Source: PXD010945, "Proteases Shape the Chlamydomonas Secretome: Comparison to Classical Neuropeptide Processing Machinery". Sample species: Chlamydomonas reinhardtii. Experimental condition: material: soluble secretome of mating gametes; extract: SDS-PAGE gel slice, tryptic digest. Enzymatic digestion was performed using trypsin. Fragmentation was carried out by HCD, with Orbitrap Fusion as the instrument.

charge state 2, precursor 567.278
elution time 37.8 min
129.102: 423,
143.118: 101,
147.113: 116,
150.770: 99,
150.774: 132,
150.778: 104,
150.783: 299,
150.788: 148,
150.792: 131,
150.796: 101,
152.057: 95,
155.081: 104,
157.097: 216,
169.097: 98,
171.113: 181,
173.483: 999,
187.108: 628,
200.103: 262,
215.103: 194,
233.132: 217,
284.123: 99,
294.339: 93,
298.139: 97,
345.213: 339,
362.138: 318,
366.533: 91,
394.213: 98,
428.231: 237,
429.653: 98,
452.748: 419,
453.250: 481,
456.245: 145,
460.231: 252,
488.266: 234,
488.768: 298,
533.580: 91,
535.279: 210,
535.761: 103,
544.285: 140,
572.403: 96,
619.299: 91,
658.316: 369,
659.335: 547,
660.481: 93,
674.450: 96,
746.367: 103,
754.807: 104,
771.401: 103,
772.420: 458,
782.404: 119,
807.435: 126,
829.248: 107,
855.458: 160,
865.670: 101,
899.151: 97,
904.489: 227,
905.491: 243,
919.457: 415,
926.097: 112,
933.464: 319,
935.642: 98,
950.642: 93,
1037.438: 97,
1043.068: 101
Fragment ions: 147.113: y1, 345.213: y3, 659.335: y6, 772.420: y7, 919.457: y8, 460.231: y8++, 215.103: b2, 362.138: b3, 129.102: y1-H2O, 456.245: y4-NH3, 855.458: y8-CH4SO, 428.231: y8-CH4SO++, 298.139: b3-CH4SO, 187.108: a2, 535.279: precursor-CH4SO++
Candidates: {"DVM[Oxidation]LADQPTK": "99%"}
Mods: oxidation on M3
Molecular formula: C47H80N12O18S
Monoisotopic mass: 1132.5434 Da
Matched intensity: 35%
Cleavages seen: 5 of 9
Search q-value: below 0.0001
Protein's organism: Chlamydomonas reinhardtii
Observed mass: 1132.541 Da
Residues the ladder does not order: D1-V2, A5-Q7, P8-T9